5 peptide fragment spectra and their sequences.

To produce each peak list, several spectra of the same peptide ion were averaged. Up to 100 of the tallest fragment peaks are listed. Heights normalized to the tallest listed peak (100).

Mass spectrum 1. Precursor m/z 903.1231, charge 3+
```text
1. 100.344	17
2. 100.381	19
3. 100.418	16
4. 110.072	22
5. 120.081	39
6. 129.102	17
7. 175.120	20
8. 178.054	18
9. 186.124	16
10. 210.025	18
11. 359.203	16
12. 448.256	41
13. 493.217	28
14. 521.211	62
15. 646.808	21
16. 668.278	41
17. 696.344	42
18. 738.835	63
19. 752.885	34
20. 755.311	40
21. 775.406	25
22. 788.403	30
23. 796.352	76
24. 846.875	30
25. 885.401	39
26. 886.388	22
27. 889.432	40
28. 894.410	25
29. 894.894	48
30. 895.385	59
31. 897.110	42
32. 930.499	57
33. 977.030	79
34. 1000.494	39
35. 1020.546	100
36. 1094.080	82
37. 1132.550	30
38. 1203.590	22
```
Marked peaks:
* 175.120 = y1
* 359.203 = y3
* 930.499 = y9
* 1132.550 = y11
* 1203.590 = y12
* 977.030 = y19²⁺
* 1020.546 = y20²⁺
* 1094.080 = y21²⁺
* 521.211 = b5
* 668.278 = b6
* 755.311 = b7
* 646.808 = b12²⁺
* 696.344 = b13²⁺
* 752.885 = b14²⁺
* 788.403 = b15²⁺
* 889.432 = b17²⁺
* 493.217 = a5
* 897.110 = precursor-H2O³⁺
* 110.072 = H immonium
* 120.081 = F immonium
First choice: Q(pyro)GNTHFSPGQRVVLASN(deam)GSQVTVSPR 0.90
PTMs: cyclisation to pyroglutamate on Q1 and deamidation on N17 | Calculated mass: 2706.3474 Da

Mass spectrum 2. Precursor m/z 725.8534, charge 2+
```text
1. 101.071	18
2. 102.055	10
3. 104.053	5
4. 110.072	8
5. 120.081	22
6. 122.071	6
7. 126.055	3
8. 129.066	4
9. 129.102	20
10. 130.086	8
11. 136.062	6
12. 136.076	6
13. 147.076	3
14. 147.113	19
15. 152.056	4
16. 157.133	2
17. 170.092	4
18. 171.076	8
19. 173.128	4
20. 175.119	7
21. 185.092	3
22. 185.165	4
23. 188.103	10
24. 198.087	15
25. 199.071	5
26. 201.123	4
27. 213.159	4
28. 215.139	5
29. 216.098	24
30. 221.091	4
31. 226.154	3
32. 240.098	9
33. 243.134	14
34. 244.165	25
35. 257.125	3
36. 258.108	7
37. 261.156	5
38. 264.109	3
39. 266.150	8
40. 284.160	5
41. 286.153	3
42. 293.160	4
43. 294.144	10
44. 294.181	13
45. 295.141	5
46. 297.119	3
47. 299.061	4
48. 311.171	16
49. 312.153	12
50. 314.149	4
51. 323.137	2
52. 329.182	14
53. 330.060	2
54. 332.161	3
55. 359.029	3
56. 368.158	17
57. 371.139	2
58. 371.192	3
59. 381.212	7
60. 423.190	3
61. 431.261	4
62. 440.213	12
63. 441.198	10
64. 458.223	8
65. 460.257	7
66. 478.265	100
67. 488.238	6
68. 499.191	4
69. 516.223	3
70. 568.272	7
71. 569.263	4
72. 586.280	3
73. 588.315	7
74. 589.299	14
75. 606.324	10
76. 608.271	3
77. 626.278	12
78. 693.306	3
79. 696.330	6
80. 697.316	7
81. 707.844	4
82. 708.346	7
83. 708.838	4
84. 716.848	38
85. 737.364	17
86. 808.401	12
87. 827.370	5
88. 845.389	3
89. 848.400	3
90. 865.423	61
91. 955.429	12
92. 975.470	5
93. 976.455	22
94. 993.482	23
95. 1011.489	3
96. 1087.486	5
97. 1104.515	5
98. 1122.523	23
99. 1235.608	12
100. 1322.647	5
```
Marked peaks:
* 147.113 = y1
* 294.181 = y2
* 381.212 = y3
* 478.265 = y4
* 606.324 = y5
* 737.364 = y6
* 808.401 = y7
* 865.423 = y8
* 993.482 = y9
* 1122.523 = y10
* 1235.608 = y11
* 1322.647 = y12
* 216.098 = b2
* 329.182 = b3
* 458.223 = b4
* 586.280 = b5
* 129.102 = y1-H2O
* 130.086 = y1-NH3
* 460.257 = y4-H2O
* 588.315 = y5-H2O
* 589.299 = y5-NH3
* 848.400 = y8-NH3
* 975.470 = y9-H2O
* 976.455 = y9-NH3
* 488.238 = y9-H2O²⁺
* 1104.515 = y10-H2O
* 198.087 = b2-H2O
* 199.071 = b2-NH3
* 311.171 = b3-H2O
* 312.153 = b3-NH3
* 440.213 = b4-H2O
* 441.198 = b4-NH3
* 568.272 = b5-H2O
* 626.278 = b6-NH3
* 696.330 = b7-H2O
* 697.316 = b7-NH3
* 827.370 = b8-H2O
* 955.429 = b9-H2O
* 101.071 = a1
* 188.103 = a2
* 716.848 = precursor-H2O²⁺
* 129.066 = internal-GA
* 173.128 = internal-SL-CO
* 185.092 = internal-PS
* 201.123 = internal-SL
* 215.139 = internal-LE-CO
* 240.098 = internal-EQ-H2O
* 243.134 = internal-LE
* 257.125 = internal-QGA
* 258.108 = internal-EQ
* 314.149 = internal-PSF-H2O
* 332.161 = internal-PSF
* 371.192 = internal-LEQ
* 102.055 = E immonium
* 104.053 = M immonium
* 120.081 = F immonium
First choice: QSLEQGAMQPSFK 0.99
PTMs: none | Calculated mass: 1449.6922 Da

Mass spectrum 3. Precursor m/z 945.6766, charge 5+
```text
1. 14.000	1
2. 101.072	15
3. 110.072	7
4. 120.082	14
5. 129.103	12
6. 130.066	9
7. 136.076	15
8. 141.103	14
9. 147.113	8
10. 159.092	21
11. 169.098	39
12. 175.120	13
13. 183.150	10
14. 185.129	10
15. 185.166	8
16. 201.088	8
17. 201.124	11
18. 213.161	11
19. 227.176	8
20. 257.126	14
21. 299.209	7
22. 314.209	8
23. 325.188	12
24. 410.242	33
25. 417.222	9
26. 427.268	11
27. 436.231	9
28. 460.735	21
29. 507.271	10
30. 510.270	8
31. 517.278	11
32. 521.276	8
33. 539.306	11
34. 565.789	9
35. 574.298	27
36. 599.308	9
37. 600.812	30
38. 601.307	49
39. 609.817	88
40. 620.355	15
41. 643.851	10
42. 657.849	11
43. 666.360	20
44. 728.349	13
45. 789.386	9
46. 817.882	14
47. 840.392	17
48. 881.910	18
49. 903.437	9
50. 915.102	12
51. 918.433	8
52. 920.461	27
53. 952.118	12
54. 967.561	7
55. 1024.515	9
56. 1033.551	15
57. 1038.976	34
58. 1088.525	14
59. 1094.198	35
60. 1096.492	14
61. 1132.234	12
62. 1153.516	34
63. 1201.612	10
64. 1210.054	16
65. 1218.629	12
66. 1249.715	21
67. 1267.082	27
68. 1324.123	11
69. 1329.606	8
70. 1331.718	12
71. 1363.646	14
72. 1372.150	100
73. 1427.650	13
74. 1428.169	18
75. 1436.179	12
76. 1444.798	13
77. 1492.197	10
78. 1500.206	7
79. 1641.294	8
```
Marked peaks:
* 175.120 = y1
* 599.308 = y4
* 728.349 = y5
* 817.882 = y12²⁺
* 881.910 = y13²⁺
* 1038.976 = y15²⁺
* 1096.492 = y16²⁺
* 1153.516 = y17²⁺
* 1210.054 = y18²⁺
* 1267.082 = y19²⁺
* 1372.150 = y21²⁺
* 915.102 = y21³⁺
* 1436.179 = y22²⁺
* 1500.206 = y23²⁺
* 1094.198 = y26³⁺
* 436.231 = b4
* 507.271 = b5
* 620.355 = b6
* 920.461 = b9
* 460.735 = b9²⁺
* 1033.551 = b10
* 517.278 = b10²⁺
* 574.298 = b11²⁺
* 1218.629 = b12
* 609.817 = b12²⁺
* 1331.718 = b13
* 666.360 = b13²⁺
* 1444.798 = b14
* 1363.646 = y21-NH3²⁺
* 903.437 = b9-NH3
* 565.789 = b11-NH3²⁺
* 1201.612 = b12-NH3
* 600.812 = b12-H2O²⁺
* 601.307 = b12-NH3²⁺
* 657.849 = b13-NH3²⁺
* 101.072 = a1
* 141.103 = internal-PA-CO
* 169.098 = internal-PA
* 185.129 = internal-AL
* 227.176 = internal-LL
* 257.126 = internal-QQ
* 325.188 = internal-PLN
* 410.242 = internal-PALQ
* 110.072 = H immonium
* 136.076 = Y immonium
* 159.092 = W immonium
First choice: QAHVALQGDLNALLPALQQPLNINDWQQYC(cam)AQLRDEHTWR 0.98
PTMs: carbamidomethylation on C30 | Calculated mass: 4723.3466 Da

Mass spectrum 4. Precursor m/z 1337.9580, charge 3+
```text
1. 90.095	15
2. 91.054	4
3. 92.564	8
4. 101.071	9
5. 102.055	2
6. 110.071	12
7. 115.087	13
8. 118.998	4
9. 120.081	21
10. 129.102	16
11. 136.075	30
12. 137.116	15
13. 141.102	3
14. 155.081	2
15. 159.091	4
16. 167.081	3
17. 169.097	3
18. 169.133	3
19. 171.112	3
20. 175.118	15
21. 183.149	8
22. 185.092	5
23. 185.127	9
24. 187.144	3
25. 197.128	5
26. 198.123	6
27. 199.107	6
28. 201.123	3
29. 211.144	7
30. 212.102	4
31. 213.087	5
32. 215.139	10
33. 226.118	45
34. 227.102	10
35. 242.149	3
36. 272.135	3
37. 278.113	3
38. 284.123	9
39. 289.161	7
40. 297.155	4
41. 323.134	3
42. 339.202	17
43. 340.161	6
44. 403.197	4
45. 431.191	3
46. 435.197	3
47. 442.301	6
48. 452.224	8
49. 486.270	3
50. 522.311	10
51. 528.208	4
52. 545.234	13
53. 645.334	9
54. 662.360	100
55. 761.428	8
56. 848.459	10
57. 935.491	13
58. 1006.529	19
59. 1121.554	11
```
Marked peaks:
* 175.118 = y1
* 289.161 = y2
* 452.224 = y3
* 662.360 = y5
* 761.428 = y6
* 848.459 = y7
* 935.491 = y8
* 1006.529 = y9
* 1121.554 = y10
* 272.135 = y2-NH3
* 435.197 = y3-NH3
* 645.334 = y5-NH3
* 155.081 = a2
* 167.081 = internal-SP-H2O
* 169.133 = internal-VP-CO
* 183.149 = internal-PL-CO
* 185.092 = internal-SP
* 187.144 = internal-TL-CO
* 197.128 = internal-VP
* 198.123 = internal-PQ-CO
* 199.107 = internal-PE-CO
* 211.144 = internal-PL
* 213.087 = internal-N(deam)P
* 215.139 = internal-TL
* 226.118 = internal-PQ
* 227.102 = internal-PE
* 242.149 = internal-QL
* 278.113 = internal-YN
* 284.123 = internal-PEG
* 339.202 = internal-PQL
* 431.191 = internal-PEGF
* 442.301 = internal-KTLV
* 486.270 = internal-PQLF
* 101.071 = Q immonium
* 102.055 = E immonium
* 120.081 = F immonium
* 136.075 = Y immonium
First choice: Q(pyro)AKTLVYCSEGSPEGFN(deam)PQLFTSGTTYDASSVPLYNR 0.90
PTMs: cyclisation to pyroglutamate on Q1 and deamidation on N17 | Calculated mass: 4010.8520 Da

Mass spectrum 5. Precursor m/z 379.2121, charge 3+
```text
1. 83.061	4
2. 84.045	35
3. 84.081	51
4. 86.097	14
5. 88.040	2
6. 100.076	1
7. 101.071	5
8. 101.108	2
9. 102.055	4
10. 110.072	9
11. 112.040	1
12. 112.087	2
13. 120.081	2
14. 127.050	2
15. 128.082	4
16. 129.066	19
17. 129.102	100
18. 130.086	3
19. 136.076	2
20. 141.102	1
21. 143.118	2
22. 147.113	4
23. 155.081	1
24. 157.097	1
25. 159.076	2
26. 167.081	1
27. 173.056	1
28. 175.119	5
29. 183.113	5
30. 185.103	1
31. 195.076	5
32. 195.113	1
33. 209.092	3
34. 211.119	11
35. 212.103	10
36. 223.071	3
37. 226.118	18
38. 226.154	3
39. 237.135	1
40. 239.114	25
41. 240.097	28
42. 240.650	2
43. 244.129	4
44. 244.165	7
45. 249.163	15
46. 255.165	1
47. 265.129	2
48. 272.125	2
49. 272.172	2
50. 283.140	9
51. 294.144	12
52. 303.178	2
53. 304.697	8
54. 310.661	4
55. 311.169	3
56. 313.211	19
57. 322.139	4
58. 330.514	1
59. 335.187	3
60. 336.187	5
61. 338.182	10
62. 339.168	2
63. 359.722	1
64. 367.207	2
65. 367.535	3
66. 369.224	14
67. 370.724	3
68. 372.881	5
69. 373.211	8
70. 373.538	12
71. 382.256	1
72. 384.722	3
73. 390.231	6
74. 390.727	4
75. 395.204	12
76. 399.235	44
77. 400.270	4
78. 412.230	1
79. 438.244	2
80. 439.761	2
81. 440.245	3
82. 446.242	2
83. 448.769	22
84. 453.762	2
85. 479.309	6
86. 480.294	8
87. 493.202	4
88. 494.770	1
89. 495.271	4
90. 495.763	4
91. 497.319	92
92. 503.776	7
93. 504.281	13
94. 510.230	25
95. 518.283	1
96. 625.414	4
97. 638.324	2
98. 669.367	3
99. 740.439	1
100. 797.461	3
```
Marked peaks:
* 147.113 = y1
* 244.165 = y2
* 400.270 = y3
* 497.319 = y4
* 249.163 = y4²⁺
* 625.414 = y5
* 313.211 = y5²⁺
* 740.439 = y6
* 370.724 = y6²⁺
* 797.461 = y7
* 399.235 = y7²⁺
* 448.769 = y8²⁺
* 240.097 = b2
* 339.168 = b3
* 129.102 = y1-H2O
* 130.086 = y1-NH3
* 226.154 = y2-H2O
* 382.256 = y3-H2O
* 479.309 = y4-H2O
* 480.294 = y4-NH3
* 240.650 = y4-NH3²⁺
* 304.697 = y5-NH3²⁺
* 390.231 = y7-H2O²⁺
* 439.761 = y8-H2O²⁺
* 504.281 = y9-NH3²⁺
* 223.071 = b2-NH3
* 322.139 = b3-NH3
* 493.202 = b5-H2O
* 84.045 = a1
* 212.103 = a2
* 311.169 = a3
* 373.211 = precursor-H2O³⁺
* 373.538 = precursor-NH3³⁺
* 157.097 = internal-VG
* 173.056 = internal-GD
* 244.129 = internal-DK
* 272.125 = internal-VGD
* 84.081 = K-NH3 immonium
* 88.040 = D immonium
* 101.071 = Q immonium
* 101.108 = K immonium
* 112.087 = R-NH3 immonium
* 390.727 = y7-H2O²⁺ isotope
First choice: Q(pyro)QVGDKPRPK 0.99
PTMs: cyclisation to pyroglutamate on Q1 | Calculated mass: 1134.6146 Da

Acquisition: The sample comes from Escherichia coli. For these spectra the fragmentation method was HCD.